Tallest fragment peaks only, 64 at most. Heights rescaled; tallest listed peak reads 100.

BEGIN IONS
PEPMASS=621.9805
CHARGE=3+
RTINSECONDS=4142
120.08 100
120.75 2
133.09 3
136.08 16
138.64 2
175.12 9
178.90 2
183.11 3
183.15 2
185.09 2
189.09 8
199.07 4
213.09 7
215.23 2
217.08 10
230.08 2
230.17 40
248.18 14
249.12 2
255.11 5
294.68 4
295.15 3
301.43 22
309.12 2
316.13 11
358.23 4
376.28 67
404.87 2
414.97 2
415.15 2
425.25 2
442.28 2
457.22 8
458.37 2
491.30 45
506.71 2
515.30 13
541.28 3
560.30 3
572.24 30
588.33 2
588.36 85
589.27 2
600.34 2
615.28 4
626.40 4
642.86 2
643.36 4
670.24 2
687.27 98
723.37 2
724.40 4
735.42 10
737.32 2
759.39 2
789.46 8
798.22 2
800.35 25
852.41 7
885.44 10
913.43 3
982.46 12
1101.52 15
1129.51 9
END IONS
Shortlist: {"DRANDDLLSEFPDK[+229.1629]": "99%"}
Elemental formula: C77[13C]4H127N20[15N]O29
Matched intensity: 77%
Taxon: Mus musculus
Observed mass: 1862.920 Da
Fragment annotation:
120.08,imm(F)
185.09,internal PD-CO
189.09,internal SE-CO
199.07,internal SE-H2O
213.09,internal PD
217.08,internal SE
230.08,internal ND
230.17,intact tag
255.11,b2-NH3
294.68,y3^2+
376.28,y1
457.22,b4
491.30,y2
572.24,b5
588.36,y3
670.24,b6-NH3
687.27,b6
735.42,y4
800.35,b7
885.44,a8
913.43,b8
982.46,b9-H2O
1101.52,a10
1129.51,b10

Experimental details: Organism of origin: Mus musculus. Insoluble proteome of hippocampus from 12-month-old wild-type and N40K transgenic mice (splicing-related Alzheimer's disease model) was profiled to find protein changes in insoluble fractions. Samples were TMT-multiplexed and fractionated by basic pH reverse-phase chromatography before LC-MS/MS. The sample: run type: fraction series; material: hippocampus; time: 12 months of age; extract: RIPA-insoluble fraction (8 M urea, 2% SDS); tmt mix: wild type and N40K transgenic; fraction: 15. The digest was prepared with trypsin. Recorded with HCD fragmentation (instrument: Q Exactive HF).